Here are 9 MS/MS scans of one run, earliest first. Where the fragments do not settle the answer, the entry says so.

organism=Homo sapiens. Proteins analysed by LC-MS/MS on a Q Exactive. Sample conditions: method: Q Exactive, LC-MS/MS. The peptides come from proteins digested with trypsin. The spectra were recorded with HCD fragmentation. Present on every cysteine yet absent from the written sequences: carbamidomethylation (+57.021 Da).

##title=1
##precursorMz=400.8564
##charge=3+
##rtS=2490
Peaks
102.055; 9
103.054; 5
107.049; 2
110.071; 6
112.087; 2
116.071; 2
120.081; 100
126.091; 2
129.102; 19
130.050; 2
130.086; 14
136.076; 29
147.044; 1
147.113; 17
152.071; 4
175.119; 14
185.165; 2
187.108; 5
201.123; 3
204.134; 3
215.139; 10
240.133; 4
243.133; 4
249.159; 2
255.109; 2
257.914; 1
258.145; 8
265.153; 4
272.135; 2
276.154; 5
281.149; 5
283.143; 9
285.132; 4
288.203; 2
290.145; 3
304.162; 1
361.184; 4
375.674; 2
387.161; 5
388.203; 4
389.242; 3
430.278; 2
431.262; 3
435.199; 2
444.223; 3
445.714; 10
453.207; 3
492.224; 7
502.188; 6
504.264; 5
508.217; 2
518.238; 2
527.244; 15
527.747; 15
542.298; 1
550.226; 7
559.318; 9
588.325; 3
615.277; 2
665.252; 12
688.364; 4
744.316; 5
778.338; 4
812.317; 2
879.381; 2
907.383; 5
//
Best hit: FYDRN(deam)DIEK
Confidence: firm, 99%
Calculated monoisotopic mass: 1199.5459 Da; Cleavages seen: 7 of 8; Source protein: mRNA-capping enzyme (RNGTT, O60942); Protein positions: 73-81; Taxon: Homo sapiens
Peak assignments:
147.11	y1+
276.15	y2+
389.24	y3+
504.26	y4+
388.20	y6++
445.71	y7++
527.24	y8++
812.32	b6+
129.10	y1-H2O+
130.09	y1-NH3+
258.15	y2-H2O+
518.24	y8-H2O++
907.38	b7-H2O+
283.14	a2+
215.14	internal IE-CO
243.13	internal IE
272.14	internal DR
387.16	internal DRN(deam)
435.20	internal YDR
502.19	internal DRN(deam)D
550.23	internal YDRN(deam)
102.06	Imm-E
112.09	Imm-R-NH3
120.08	Imm-F
136.08	Imm-Y
527.75	y8++ 13C

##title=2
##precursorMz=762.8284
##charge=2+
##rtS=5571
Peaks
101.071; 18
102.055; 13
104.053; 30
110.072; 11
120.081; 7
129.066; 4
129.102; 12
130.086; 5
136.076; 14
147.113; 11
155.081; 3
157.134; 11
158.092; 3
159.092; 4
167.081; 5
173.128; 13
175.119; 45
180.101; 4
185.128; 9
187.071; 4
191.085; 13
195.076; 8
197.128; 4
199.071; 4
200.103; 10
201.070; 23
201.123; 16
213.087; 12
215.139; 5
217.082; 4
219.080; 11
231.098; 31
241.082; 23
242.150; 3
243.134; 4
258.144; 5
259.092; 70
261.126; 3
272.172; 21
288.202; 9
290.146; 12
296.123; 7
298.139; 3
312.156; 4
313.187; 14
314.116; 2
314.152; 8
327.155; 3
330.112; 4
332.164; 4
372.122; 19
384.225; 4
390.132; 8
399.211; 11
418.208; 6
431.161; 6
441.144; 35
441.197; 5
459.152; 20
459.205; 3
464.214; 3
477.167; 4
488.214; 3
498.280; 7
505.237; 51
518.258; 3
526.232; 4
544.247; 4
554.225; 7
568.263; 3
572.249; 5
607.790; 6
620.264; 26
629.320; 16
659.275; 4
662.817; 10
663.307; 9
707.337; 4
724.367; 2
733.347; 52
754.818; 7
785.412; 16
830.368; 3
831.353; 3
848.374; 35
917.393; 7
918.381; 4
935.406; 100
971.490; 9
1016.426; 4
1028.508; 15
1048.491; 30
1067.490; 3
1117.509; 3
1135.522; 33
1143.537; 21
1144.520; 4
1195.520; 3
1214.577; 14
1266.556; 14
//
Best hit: EEMSLSDLN(deam)SQDR
Confidence: firm, 99%
Calculated monoisotopic mass: 1523.6410 Da; Cleavages seen: 11 of 12; Source protein: Starch-binding domain-containing protein 1 (STBD1, O95210); Protein positions: 185-197; Taxon: Homo sapiens
Peak assignments:
175.12	y1+
290.15	y2+
418.21	y3+
505.24	y4+
620.26	y5+
733.35	y6+
848.37	y7+
935.41	y8+
1048.49	y9+
1135.52	y10+
568.26	y10++
1266.56	y11+
259.09	b2+
390.13	b3+
477.17	b4+
158.09	y1-NH3+
488.21	y4-NH3+
830.37	y7-H2O+
831.35	y7-NH3+
917.39	y8-H2O+
918.38	y8-NH3+
459.21	y8-H2O++
1117.51	y10-H2O+
241.08	b2-H2O+
372.12	b3-H2O+
459.15	b4-H2O+
659.28	b6-H2O+
102.06	a1+
231.10	a2+
173.13	internal SL-CO
191.09	internal MS-CO
201.07	internal MS-H2O
201.12	internal SL
219.08	internal MS
314.15	internal MSL-H2O
332.16	internal MSL
101.07	Imm-Q
104.05	Imm-M

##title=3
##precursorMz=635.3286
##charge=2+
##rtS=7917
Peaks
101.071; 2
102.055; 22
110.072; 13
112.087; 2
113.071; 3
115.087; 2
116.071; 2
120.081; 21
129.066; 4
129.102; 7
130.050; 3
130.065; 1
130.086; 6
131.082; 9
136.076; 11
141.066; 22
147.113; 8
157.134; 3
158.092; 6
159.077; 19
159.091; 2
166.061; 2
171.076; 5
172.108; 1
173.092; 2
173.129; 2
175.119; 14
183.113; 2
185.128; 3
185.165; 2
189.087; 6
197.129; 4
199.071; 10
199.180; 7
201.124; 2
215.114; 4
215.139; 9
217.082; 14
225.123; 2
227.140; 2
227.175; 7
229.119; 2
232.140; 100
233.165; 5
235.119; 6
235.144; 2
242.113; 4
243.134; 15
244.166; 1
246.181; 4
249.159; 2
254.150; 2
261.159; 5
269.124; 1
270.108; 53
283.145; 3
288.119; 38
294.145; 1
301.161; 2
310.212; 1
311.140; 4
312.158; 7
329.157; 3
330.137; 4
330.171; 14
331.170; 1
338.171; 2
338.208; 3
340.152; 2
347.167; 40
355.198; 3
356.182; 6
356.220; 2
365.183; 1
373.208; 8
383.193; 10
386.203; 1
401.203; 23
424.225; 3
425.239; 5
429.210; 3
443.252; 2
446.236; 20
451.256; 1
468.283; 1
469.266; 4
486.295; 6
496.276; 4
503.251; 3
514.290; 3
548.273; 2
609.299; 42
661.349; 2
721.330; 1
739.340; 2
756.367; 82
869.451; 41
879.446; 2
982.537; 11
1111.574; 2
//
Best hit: ASELLFYVN(deam)GR
Confidence: firm, 99%
Calculated monoisotopic mass: 1268.6401 Da; Cleavages seen: 9 of 10; Source protein: Aldehyde oxidase (AOX1, Q06278); Protein positions: 4-14; Taxon: Homo sapiens
Peak assignments:
175.12	y1+
232.14	y2+
347.17	y3+
446.24	y4+
609.30	y5+
756.37	y6+
869.45	y7+
982.54	y8+
1111.57	y9+
159.08	b2+
288.12	b3+
401.20	b4+
514.29	b5+
661.35	b6+
158.09	y1-NH3+
215.11	y2-NH3+
329.16	y3-H2O+
330.14	y3-NH3+
429.21	y4-NH3+
739.34	y6-NH3+
141.07	b2-H2O+
270.11	b3-H2O+
383.19	b4-H2O+
496.28	b5-H2O+
131.08	a2+
373.21	a4+
486.30	a5+
189.09	internal SE-CO
199.07	internal SE-H2O
199.18	internal LL-CO
215.14	internal EL-CO
217.08	internal SE
225.12	internal EL-H2O
227.18	internal LL
233.17	internal LF-CO
243.13	internal EL
261.16	internal LF
283.15	internal FY-CO
311.14	internal FY
338.21	internal ELL-H2O
356.22	internal ELL
424.23	internal LFY
443.25	internal SELL
102.06	Imm-E
112.09	Imm-R-NH3
120.08	Imm-F
136.08	Imm-Y

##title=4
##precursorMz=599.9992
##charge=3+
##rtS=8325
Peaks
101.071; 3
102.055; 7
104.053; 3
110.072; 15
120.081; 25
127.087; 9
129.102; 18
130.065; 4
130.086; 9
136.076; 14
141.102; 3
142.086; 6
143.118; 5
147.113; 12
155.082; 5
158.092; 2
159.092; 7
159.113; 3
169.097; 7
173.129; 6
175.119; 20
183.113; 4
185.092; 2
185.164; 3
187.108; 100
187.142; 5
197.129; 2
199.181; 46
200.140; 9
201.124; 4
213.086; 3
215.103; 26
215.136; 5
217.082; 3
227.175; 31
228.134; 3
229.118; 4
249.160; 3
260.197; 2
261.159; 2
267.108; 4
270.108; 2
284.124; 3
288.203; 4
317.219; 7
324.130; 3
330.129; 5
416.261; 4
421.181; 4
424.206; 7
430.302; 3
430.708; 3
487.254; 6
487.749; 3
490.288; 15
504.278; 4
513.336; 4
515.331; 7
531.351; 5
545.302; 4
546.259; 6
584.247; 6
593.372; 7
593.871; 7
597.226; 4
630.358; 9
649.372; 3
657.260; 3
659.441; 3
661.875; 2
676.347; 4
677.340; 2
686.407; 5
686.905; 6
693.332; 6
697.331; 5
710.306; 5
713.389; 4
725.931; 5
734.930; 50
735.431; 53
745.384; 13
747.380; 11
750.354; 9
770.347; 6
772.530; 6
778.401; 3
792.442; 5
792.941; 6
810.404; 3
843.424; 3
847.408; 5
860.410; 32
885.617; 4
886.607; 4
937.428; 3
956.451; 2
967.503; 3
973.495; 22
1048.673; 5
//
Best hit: DVDPGEHYILKTLGIK
Confidence: firm, 99%
Calculated monoisotopic mass: 1796.9672 Da; Cleavages seen: 13 of 15; Source protein: Arginase-1 (ARG1, P05089); Protein positions: 181-196; Taxon: Homo sapiens
Peak assignments:
147.11	y1+
260.20	y2+
317.22	y3+
159.11	y3++
430.30	y4+
531.35	y5+
659.44	y6+
772.53	y7+
885.62	y8+
1048.67	y9+
593.37	y10++
686.41	y12++
734.93	y13++
490.29	y13+++
792.44	y14++
215.10	b2+
330.13	b3+
129.10	y1-H2O+
130.09	y1-NH3+
513.34	y5-H2O+
725.93	y13-H2O++
187.11	a2+
270.11	internal DPG
284.12	internal PGE
324.13	internal GEH
421.18	internal PGEH
584.25	internal PGEHY
697.33	internal PGEHYI
102.06	Imm-E
110.07	Imm-H
136.08	Imm-Y
593.87	y10++ 13C
686.91	y12++ 13C
735.43	y13++ 13C
792.94	y14++ 13C

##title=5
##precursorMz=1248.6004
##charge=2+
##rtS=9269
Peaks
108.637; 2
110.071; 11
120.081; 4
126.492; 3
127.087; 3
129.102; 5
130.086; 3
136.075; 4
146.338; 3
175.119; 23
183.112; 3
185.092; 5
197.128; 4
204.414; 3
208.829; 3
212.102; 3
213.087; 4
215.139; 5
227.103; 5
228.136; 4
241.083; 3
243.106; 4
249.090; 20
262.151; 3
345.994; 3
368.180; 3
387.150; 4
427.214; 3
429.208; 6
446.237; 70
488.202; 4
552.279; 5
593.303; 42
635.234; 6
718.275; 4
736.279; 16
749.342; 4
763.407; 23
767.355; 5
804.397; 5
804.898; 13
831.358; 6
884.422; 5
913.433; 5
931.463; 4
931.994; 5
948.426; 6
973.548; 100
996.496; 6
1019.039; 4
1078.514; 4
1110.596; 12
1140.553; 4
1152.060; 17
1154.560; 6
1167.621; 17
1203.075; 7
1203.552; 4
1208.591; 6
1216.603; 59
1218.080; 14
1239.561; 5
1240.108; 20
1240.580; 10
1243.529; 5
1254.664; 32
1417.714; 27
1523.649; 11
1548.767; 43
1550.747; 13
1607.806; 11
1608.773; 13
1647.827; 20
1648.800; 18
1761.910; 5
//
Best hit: M(ox)TEEQTLVMYSGHPLGLFPSSR
Confidence: firm, 99%
Calculated monoisotopic mass: 2495.1825 Da; Cleavages seen: 15 of 21; Source protein: Urocanate hydratase (UROC1, Q96N76); Protein positions: 148-169; Taxon: Homo sapiens
Peak assignments:
175.12	y1+
262.15	y2+
446.24	y4+
593.30	y5+
763.41	y7+
973.55	y9+
1110.60	y10+
1167.62	y11+
1254.66	y12+
1417.71	y13+
1548.77	y14+
1647.83	y15+
249.09	b2+
635.23	b5+
736.28	b6+
948.43	b8+
1523.65	b13+
429.21	y4-NH3+
185.09	b2-CH4SO+
718.28	b6-H2O+
831.36	b7-H2O+
1216.60	precursor-CH4SO++
197.13	internal TL-H2O
215.14	internal TL
387.15	internal EEQ
488.20	internal TEEQ
110.07	Imm-H
120.08	Imm-F
136.08	Imm-Y

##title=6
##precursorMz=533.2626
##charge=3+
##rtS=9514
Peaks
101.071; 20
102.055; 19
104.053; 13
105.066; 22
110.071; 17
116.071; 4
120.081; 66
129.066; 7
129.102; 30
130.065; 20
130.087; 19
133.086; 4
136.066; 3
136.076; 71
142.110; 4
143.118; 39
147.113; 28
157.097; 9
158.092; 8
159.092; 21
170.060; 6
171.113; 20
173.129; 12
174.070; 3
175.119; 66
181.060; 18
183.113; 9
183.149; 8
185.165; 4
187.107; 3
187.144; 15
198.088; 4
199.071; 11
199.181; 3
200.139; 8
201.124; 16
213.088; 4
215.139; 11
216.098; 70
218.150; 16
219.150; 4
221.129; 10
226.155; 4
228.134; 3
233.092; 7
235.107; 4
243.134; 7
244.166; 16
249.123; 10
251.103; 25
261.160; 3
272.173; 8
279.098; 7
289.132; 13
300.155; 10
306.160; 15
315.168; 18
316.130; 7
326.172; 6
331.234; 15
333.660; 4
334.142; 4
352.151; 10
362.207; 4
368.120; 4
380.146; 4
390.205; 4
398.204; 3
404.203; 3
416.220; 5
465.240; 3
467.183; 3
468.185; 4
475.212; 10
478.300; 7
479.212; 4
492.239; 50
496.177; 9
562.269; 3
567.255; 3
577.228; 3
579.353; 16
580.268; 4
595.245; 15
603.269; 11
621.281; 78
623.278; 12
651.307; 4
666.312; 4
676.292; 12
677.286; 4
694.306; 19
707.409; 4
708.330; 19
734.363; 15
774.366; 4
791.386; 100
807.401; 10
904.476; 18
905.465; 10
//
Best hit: SQVTN(deam)YLGIEWMR
Confidence: firm, 99%
Calculated monoisotopic mass: 1596.7606 Da; Cleavages seen: 10 of 12; Source protein: Glycine amidinotransferase, mitochondrial (GATM, P50440); Protein positions: 270-282; Taxon: Homo sapiens
Peak assignments:
175.12	y1+
306.16	y2+
492.24	y3+
621.28	y4+
734.36	y5+
791.39	y6+
904.48	y7+
216.10	b2+
315.17	b3+
416.22	b4+
694.31	b6+
158.09	y1-NH3+
289.13	y2-NH3+
475.21	y3-NH3+
603.27	y4-H2O+
774.37	y6-NH3+
198.09	b2-H2O+
199.07	b2-NH3+
398.20	b4-H2O+
676.29	b6-H2O+
677.29	b6-NH3+
666.31	a6+
143.12	internal LG-CO
171.11	internal LG
173.13	internal VT-CO
183.11	internal VT-H2O
200.14	internal QV-CO
201.12	internal VT
215.14	internal IE-CO
228.13	internal QV
243.13	internal IE
251.10	internal N(deam)Y-CO
279.10	internal N(deam)Y
300.16	internal GIE
316.13	internal EW
380.15	internal TN(deam)Y
479.21	internal VTN(deam)Y
101.07	Imm-Q
102.06	Imm-E
104.05	Imm-M
136.08	Imm-Y
159.09	Imm-W

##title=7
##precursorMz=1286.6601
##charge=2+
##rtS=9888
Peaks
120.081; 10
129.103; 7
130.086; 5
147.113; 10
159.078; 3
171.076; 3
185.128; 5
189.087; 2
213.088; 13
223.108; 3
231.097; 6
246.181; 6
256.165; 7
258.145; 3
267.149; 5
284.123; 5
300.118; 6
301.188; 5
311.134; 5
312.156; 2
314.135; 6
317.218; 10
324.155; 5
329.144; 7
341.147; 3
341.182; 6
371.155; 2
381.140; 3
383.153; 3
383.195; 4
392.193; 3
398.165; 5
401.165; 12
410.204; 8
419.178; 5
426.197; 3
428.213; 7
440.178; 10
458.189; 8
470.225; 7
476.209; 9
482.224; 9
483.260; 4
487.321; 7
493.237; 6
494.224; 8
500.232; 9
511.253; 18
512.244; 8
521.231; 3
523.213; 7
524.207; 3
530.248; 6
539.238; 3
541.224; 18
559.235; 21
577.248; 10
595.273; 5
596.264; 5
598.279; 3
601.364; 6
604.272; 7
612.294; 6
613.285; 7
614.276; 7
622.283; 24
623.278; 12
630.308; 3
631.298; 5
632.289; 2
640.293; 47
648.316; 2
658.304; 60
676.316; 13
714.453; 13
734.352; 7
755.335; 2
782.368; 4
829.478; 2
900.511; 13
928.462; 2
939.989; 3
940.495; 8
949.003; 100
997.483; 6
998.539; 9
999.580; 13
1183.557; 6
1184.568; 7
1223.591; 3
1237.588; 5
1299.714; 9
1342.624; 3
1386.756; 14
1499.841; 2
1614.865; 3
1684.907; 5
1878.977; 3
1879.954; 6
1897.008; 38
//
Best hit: GTSTETVPNAN(deam)ISGGSVVADLNGLAVK
Confidence: fair, 75%
Runners-up: GTSTETVPN(deam)ANISGGSVVADLNGLAVK - speculative, 20%
Source protein: Aldehyde oxidase (AOX1, Q06278); Protein positions: 1074-1100; Taxon: Homo sapiens
Peak assignments, taking the likeliest candidate:
147.11	y1+
246.18	y2+
317.22	y3+
487.32	y5+
601.36	y6+
714.45	y7+
829.48	y8+
900.51	y9+
999.58	y10+
1299.71	y14+
1386.76	y15+
1499.84	y16+
1614.87	y17+
1897.01	y20+
949.00	y20++
998.54	y21++
159.08	b2+
577.25	b6+
676.32	b7+
129.10	y1-H2O+
130.09	y1-NH3+
1878.98	y20-H2O+
1879.95	y20-NH3+
939.99	y20-H2O++
940.50	y20-NH3++
329.14	b4-H2O+
458.19	b5-H2O+
559.24	b6-H2O+
658.30	b7-H2O+
648.32	a7+
171.08	internal TS-H2O
185.13	internal LA
189.09	internal TS
213.09	internal TE-H2O
231.10	internal TE
258.15	internal ISG
398.17	internal PNAN(deam)
419.18	internal TSTE
511.25	internal PNAN(deam)I
598.28	internal PNAN(deam)IS

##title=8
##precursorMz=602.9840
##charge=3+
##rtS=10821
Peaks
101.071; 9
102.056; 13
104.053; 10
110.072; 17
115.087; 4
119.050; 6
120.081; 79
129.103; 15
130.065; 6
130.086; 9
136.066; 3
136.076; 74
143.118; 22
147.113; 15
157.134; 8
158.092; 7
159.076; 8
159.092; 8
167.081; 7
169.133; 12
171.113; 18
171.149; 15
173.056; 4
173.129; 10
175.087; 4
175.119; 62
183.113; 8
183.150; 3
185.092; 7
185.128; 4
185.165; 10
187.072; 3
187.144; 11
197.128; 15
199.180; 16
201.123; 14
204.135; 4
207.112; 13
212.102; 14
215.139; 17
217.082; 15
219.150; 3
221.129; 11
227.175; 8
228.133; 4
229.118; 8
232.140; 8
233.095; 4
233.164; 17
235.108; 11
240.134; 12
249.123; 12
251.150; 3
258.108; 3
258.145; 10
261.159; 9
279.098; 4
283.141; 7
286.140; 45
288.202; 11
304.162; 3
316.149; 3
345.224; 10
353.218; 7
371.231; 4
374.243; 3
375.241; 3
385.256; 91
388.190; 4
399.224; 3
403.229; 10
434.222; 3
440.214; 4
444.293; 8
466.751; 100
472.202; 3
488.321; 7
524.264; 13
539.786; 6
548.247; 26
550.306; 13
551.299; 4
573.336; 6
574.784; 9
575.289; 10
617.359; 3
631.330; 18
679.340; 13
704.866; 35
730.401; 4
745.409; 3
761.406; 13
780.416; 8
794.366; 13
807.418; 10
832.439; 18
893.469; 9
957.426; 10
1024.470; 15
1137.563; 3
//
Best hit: GDLLFLTN(deam)FREDPIR
Confidence: firm, 99%
Calculated monoisotopic mass: 1805.9312 Da; Cleavages seen: 10 of 14; Source protein: Signal peptidase complex catalytic subunit SEC11C (SEC11C, Q9BY50); Protein positions: 76-90; Taxon: Homo sapiens
Peak assignments:
175.12	y1+
288.20	y2+
385.26	y3+
466.75	y7++
524.26	y8++
574.78	y9++
631.33	y10++
704.87	y11++
761.41	y12++
173.06	b2+
286.14	b3+
399.22	b4+
158.09	y1-NH3+
258.15	a3+
371.23	a4+
374.24	internal LLF
548.25	internal N(deam)FRE
102.06	Imm-E
120.08	Imm-F
575.29	y9++ 13C

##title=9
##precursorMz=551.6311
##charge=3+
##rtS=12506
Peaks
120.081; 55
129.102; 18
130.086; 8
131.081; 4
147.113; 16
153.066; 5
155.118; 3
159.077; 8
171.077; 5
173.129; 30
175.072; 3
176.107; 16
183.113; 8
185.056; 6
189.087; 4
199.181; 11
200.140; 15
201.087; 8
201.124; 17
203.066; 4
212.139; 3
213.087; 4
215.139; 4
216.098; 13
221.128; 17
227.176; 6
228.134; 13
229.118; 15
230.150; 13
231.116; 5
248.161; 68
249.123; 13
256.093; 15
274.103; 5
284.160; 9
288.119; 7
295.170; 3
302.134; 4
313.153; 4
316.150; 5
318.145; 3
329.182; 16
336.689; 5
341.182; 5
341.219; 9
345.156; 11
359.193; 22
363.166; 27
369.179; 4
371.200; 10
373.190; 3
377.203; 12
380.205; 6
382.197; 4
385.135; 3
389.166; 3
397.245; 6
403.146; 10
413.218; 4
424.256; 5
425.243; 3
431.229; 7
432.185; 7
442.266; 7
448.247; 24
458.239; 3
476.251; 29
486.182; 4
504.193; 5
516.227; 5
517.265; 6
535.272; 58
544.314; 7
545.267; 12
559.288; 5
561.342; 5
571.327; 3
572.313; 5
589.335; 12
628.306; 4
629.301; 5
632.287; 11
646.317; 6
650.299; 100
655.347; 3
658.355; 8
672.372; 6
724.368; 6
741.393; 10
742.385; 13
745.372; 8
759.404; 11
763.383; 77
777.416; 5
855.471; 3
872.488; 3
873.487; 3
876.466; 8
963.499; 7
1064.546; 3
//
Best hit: FTNLLTSILDSAETK
Confidence: firm, 99%
Calculated monoisotopic mass: 1651.8669 Da; Cleavages seen: 12 of 14; Source protein: Kynureninase (KYNU, Q16719); Protein positions: 450-464; Taxon: Homo sapiens
Peak assignments:
147.11	y1+
248.16	y2+
377.20	y3+
535.27	y5+
650.30	y6+
763.38	y7+
382.20	y7++
876.47	y8+
963.50	y9+
1064.55	y10+
249.12	b2+
363.17	b3+
476.25	b4+
589.34	b5+
777.42	b7+
129.10	y1-H2O+
130.09	y1-NH3+
230.15	y2-H2O+
359.19	y3-H2O+
517.27	y5-H2O+
632.29	y6-H2O+
745.37	y7-H2O+
373.19	y7-H2O++
345.16	b3-H2O+
458.24	b4-H2O+
571.33	b5-H2O+
572.31	b5-NH3+
672.37	b6-H2O+
759.40	b7-H2O+
872.49	b8-H2O+
221.13	a2+
561.34	a5+
131.08	internal SA-CO
159.08	internal SA
171.08	internal TS-H2O
173.13	internal SI-CO
175.07	internal DS-CO
183.11	internal SI-H2O
185.06	internal DS-H2O
189.09	internal TS
199.18	internal LL-CO
200.14	internal NL-CO
201.09	internal AE
201.12	internal SI
203.07	internal DS
215.14	internal LT
216.10	internal TN
227.18	internal LL
228.13	internal NL
229.12	internal LD
256.09	internal DSA-H2O
274.10	internal DSA
288.12	internal SAE
302.13	internal AET
316.15	internal LDS
329.18	internal TNL
341.22	internal NLL
389.17	internal SAET
403.15	internal DSAE
442.27	internal TNLL
120.08	Imm-F
873.49	b8-H2O+ 13C